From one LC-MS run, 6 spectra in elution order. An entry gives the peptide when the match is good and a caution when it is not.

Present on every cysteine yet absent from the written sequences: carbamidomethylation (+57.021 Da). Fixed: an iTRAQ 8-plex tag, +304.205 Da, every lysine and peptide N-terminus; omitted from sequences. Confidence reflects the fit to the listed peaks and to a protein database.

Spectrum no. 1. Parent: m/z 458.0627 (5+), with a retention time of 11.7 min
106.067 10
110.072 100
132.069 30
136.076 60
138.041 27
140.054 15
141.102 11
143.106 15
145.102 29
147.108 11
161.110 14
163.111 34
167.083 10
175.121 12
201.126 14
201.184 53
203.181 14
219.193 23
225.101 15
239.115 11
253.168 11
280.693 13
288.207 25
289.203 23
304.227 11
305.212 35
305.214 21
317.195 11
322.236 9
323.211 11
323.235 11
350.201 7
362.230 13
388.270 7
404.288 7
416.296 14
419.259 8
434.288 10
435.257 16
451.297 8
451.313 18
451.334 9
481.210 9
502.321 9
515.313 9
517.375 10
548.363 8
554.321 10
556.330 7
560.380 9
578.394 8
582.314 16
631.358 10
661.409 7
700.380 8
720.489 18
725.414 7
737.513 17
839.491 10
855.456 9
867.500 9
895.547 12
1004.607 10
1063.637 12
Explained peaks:
* 175.121 = y1 +R
* 288.207 = y2 +I
* 700.380 = y12^2+
* 404.288 = b1 +V
* 560.380 = b3 +GV
* 855.456 = y15-NH3^2+
* 110.072 = Imm-H
* 305.214 = whole tag
First choice: VGVTEPFLMRMAHGAPIR
Estimated probability: 0.65

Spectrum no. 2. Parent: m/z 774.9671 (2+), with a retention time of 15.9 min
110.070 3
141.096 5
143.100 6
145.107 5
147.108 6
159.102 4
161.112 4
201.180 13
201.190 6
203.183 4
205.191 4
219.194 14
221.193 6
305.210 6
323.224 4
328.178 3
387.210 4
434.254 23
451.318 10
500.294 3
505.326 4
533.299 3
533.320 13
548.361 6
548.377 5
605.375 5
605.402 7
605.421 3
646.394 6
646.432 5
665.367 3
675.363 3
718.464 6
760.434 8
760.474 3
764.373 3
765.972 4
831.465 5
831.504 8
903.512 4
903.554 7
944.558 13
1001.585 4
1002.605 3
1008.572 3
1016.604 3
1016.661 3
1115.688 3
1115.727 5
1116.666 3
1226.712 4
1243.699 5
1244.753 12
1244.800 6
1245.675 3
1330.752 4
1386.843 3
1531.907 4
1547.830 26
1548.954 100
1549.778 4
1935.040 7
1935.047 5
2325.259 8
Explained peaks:
* 451.318 = y1 +K
* 548.377 = y2 +P
* 605.402 = y3 +G
* 718.464 = y4 +L
* 903.554 = y6 +NA
* 1115.727 = y8 +VI
* 434.254 = b1 +E
* 533.320 = b2 +V
* 831.504 = b5 +INA
* 944.558 = b6 +L
* 1001.585 = b7 +G
* 505.326 = a2
* 765.972 = parent-H2O^2+
* 1548.954 = parent
* 305.210 = whole tag
First choice: EVINALGPK
Estimated probability: 0.99
Matched intensity: 45%

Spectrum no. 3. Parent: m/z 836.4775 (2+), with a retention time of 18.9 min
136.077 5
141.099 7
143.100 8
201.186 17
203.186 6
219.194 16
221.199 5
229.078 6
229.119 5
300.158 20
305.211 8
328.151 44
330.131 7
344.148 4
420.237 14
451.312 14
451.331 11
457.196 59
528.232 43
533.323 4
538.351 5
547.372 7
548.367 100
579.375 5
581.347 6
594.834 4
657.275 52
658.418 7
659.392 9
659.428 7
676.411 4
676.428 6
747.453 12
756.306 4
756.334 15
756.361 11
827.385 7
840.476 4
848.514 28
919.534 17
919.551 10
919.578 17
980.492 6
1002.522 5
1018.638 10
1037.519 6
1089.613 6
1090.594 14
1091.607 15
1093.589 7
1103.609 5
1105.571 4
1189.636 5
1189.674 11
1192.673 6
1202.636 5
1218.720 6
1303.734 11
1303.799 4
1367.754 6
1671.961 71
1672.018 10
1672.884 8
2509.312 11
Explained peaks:
* 451.312 = y1 +K
* 579.375 = y3 +GA
* 420.237 = b1 +D
* 533.323 = b2 +L
* 980.492 = b7
* 1093.589 = b8 +I
* 305.211 = whole tag
First choice: DLSAASMIGAK
Estimated probability: 0.75
Alternative assignments: DLAAASM[+15.9949]IGAK 0.15
More than one peptide fits the precursor and some of the fragments.

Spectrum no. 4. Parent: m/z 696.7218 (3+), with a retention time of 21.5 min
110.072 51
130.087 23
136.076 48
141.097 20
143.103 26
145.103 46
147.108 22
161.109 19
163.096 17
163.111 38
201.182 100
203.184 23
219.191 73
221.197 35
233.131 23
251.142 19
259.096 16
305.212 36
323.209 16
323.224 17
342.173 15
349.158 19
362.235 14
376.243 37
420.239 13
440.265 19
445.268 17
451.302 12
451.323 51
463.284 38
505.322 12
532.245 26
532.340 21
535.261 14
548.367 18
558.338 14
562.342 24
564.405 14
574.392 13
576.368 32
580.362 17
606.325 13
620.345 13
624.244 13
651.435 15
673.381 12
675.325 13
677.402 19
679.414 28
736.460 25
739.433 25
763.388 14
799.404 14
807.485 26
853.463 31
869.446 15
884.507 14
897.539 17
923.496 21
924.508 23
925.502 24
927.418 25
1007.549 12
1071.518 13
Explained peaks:
* 451.323 = y1 +K
* 580.362 = y2 +E
* 736.460 = y4 +GV
* 807.485 = y5 +A
* 376.243 = b1 +A
* 463.284 = b2 +S
* 576.368 = b3 +I
* 739.433 = b4 +Y
* 853.463 = b5 +N
* 924.508 = b6 +A
* 562.342 = y2-H2O
* 445.268 = b2-H2O
* 1007.549 = b7-CH4SO
* 548.367 = a3
* 136.076 = Imm-Y
* 305.212 = whole tag
First choice: ASIYNAM[+15.9949]PLAGVEK
Estimated probability: 0.99
Matched intensity: 30%
Source protein: Phosphoserine aminotransferase (Ahy_Scaffold1g107191, A0A444WUY4)
Taxon: Arachis hypogaea

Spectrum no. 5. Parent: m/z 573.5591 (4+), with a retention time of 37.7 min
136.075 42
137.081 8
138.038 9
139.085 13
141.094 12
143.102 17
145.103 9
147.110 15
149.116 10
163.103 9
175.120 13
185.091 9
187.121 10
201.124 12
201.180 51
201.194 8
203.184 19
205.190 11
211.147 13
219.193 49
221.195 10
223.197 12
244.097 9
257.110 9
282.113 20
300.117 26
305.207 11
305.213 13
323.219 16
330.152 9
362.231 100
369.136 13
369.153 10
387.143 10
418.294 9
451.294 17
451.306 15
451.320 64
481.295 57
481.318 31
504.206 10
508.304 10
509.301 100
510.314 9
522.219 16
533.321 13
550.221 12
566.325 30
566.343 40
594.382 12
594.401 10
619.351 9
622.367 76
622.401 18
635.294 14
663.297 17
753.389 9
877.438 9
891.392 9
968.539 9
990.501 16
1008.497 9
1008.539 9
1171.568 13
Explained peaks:
* 451.320 = y1 +K
* 566.343 = y2 +D
* 362.231 = b1 +G
* 509.301 = b2 +F
* 1008.539 = b7
* 990.501 = b7-H2O
* 594.401 = a3
* 300.117 = int PSD
* 663.297 = int PSDSYL
* 136.075 = Imm-Y
* 305.213 = whole tag
First choice: GFLPSDSYLLDNVDK
Estimated probability: 0.90
Matched intensity: 34%

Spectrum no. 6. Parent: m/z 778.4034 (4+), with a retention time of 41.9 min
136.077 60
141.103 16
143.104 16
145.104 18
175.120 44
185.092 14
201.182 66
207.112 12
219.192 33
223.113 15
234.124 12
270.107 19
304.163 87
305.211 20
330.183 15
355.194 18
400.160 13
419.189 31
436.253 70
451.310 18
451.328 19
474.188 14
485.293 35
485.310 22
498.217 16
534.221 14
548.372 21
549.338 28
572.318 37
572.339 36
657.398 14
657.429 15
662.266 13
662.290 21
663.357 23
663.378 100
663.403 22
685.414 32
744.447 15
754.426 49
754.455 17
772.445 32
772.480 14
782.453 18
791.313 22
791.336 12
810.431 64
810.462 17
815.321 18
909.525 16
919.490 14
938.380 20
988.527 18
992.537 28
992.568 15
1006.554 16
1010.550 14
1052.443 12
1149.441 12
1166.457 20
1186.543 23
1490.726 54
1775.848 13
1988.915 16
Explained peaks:
* 451.310 = y1 +K
* 548.372 = y2 +P
* 1490.726 = y10
* 1775.848 = y13 +GLD
* 436.253 = b1 +M
* 549.338 = b2 +I
* 663.378 = b3 +N
* 810.462 = b4 +F
* 909.525 = b5 +V
* 1010.550 = b6 +T
* 992.568 = b6-H2O
* 782.453 = a4
* 270.107 = int PDG
* 498.217 = int PDGLD
* 305.211 = whole tag
First choice: MINFVTLPDGLDPEDDRSDQPK
Estimated probability: 0.90
Matched intensity: 27%

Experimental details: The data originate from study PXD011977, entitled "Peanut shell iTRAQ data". Sampled organism(s): Arachis hypogaea. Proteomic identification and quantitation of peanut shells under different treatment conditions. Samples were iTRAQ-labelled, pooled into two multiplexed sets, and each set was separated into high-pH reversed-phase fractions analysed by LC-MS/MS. The sample: run type: fraction series; material: shell; extract: high-pH reversed-phase peptide fraction; itraq channels: mixed treatment conditions. For digestion, trypsin was used. Recorded on TripleTOF 5600.